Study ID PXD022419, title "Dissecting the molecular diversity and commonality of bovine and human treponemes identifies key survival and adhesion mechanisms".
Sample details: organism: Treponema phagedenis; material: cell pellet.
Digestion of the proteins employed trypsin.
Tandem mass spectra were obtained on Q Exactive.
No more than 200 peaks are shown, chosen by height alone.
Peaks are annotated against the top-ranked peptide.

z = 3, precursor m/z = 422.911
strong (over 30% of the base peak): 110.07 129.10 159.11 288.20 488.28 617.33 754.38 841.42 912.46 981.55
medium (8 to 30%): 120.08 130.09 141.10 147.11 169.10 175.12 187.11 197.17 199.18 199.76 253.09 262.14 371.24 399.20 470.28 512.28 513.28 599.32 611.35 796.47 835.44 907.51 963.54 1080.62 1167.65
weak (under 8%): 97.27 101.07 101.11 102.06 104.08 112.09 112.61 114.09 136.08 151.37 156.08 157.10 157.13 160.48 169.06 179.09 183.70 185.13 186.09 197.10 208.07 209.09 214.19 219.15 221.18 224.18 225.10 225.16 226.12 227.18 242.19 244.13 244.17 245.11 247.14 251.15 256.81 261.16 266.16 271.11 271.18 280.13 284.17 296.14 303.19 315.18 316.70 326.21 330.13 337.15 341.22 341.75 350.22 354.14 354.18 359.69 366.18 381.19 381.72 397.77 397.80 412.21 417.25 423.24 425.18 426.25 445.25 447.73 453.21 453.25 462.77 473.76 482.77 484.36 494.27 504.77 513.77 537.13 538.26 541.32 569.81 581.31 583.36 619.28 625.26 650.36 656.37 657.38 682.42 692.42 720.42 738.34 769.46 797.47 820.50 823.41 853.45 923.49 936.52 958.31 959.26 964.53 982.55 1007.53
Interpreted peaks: y8 at 912.46, y7 at 841.42, y5 at 617.33, y6 at 754.38, imm(H) at 110.07, y4 at 488.28, y2 at 288.20, y1 at 175.12, y5-18 at 599.32, y9^2+ at 513.28, y4-18 at 470.28, y9-18 at 1007.53, y7-18^2+ at 412.21, a1 at 101.11, y3 at 417.25, b2-17 at 225.16, imm(E) at 102.06, y10^2+ at 569.81, y2-17 at 271.18, int. ASHE at 425.18, y7-18 at 823.41, int. ASH at 296.14, y8-18^2+ at 447.73, a2 at 214.19, b2-18 at 224.18, y9^2+ M+1 at 513.77, imm(R-17) at 112.09, int. SHE at 354.14, b6-18^2+ at 316.70, int. EAE at 330.13, b2 at 242.19
Candidate sequences: {"KIIASHEAEIR": 0.99}
Modified residues: none; Elemental formula: C55H95N17O17; Calculated mass: 1265.7092 Da; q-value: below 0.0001